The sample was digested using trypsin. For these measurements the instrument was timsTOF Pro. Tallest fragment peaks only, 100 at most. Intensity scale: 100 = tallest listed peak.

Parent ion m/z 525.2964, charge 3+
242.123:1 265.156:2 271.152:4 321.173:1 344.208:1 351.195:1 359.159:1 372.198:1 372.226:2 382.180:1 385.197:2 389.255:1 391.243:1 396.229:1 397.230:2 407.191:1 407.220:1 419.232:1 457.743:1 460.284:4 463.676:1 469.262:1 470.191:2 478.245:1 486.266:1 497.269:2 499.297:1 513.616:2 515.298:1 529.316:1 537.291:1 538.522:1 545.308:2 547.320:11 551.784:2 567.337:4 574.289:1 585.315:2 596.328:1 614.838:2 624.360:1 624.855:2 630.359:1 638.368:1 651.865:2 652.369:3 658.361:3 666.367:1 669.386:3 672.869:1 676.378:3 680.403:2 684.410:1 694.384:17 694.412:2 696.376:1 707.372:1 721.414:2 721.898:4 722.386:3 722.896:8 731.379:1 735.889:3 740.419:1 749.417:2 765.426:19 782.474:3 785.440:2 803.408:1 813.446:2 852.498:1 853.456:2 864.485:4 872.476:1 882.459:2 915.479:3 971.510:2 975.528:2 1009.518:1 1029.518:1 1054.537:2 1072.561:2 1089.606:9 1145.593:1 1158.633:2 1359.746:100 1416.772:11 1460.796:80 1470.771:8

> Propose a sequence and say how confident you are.
LTGGRPQVAFSATLR (confidence 99%)

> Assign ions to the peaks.
  1359.746 y13
  1460.796 y14
  765.426 y7
  694.384 y6
  547.320 y5
  1089.606 y10
  721.898 y14-H2O²⁺
  864.485 y8
  271.152 internal GGR
  460.284 y4
  722.386 y14-NH3²⁺
  676.378 y6-H2O
  652.369 y12²⁺ iso1
  975.528 y9-NH3
  372.226 y3-NH3
  614.838 y11-NH3²⁺
  1072.561 y10-NH3
  545.308 y10²⁺
  265.156 y5-H2O²⁺
  651.865 y12²⁺
  407.191 internal FSAT
  372.198 internal TGGR
  389.255 y3
  396.229 b8-H2O²⁺
  529.316 y5-H2O

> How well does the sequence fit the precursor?
The calculated m/z is 525.2985, so the error is -4.0 ppm.

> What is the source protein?
Complement C1q-like protein 2 (LOC115171124, A0A673WHS9, Salmo trutta), residues 94 to 108; the same sequence is also encoded elsewhere (other genes: 1).

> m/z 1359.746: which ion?
At m/z 1359.746: y13, corresponding to the last 13 residues (GGRPQVAFSATLR), charge 1+.